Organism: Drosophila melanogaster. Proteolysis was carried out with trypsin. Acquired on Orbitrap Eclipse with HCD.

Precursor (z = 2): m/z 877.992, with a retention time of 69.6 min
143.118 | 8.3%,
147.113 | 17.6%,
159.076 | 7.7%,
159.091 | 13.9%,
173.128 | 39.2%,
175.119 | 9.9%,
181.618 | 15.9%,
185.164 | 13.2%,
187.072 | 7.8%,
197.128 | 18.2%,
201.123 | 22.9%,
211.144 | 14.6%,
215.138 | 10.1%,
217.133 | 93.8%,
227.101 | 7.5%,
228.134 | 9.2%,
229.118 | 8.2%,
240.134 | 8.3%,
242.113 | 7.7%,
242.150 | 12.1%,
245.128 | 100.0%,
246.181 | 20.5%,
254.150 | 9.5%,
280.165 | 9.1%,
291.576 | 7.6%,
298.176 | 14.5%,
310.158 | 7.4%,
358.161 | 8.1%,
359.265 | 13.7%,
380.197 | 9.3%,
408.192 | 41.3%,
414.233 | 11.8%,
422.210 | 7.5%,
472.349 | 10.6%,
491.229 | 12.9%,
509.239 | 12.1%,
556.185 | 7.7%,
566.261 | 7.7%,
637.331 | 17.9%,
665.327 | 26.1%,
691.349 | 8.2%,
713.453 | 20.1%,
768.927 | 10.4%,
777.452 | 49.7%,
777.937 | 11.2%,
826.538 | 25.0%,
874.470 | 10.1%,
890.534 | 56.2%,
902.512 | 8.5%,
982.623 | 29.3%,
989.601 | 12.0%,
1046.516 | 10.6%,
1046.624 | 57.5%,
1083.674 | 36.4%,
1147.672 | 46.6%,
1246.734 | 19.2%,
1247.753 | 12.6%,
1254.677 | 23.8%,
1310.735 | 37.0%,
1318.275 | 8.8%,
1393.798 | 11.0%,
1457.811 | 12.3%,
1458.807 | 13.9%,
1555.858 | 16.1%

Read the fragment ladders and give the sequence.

With m/z 877.992 and charge 2+, the precursor has a neutral mass of 1753.969 Da.

y ladder from the C-terminus, baseline water + proton = 19.018:
y1 147.113: +128.095 = K
y2 246.181: +99.068 = V
y3 359.265: +113.084 = L/I
y4 472.349: +113.084 = L/I
y? 777.452: +305.103 = a stretch that the mass alone does not identify
y? 890.534: +113.082 = L/I
y? 989.601: +99.067 = V
y? 1046.624: +57.023 = G
y? 1147.672: +101.048 = T
y? 1310.735: +163.063 = Y
y? 1457.811: +147.076 = F
Last y -> MH+ (whole peptide): 297.17 = a stretch that the mass alone does not identify

b series from the N-terminal end, starting value H+ (1.007):
b2 201.123: +200.116 = maybe L/I + S, or T + V; order not shown
b3 298.176: +97.053 = P

Result: [200.116 Da]PFYTGVL[305.103 Da]LLVK, incomplete where a mass is shown. Any L could be I.

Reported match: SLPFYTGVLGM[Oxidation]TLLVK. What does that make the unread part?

200.116: SL, 200.116 by calculation
305.103: GM[Oxidation]T, 305.105 by calculation
Its calculated mass is 1753.969 Da, and the precursor gives 1753.969.

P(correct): 0.99
Interpreted peaks: 147.113 y1, 173.128 a2, 201.123 b2, 246.181 y2, 280.165 b3-H2O, 298.176 b3, 359.265 y3, 408.192 PFY internal, 472.349 y4, 509.239 PFYT internal, 566.261 PFYTG internal, 665.327 PFYTGV internal, 691.349 b6-H2O, 713.453 y7-CH4SO, 768.927 y14-H2O^2, 777.452 y7, 777.937 y14^2, 826.538 y8-CH4SO, 890.534 y8, 982.623 y10-CH4SO, 989.601 y9, 1046.624 y10, 1083.674 y11-CH4SO, 1147.672 y11, 1246.734 y12-CH4SO, 1310.735 y12, 1393.798 y13-CH4SO, 1457.811 y13, 1458.807 y13 isotope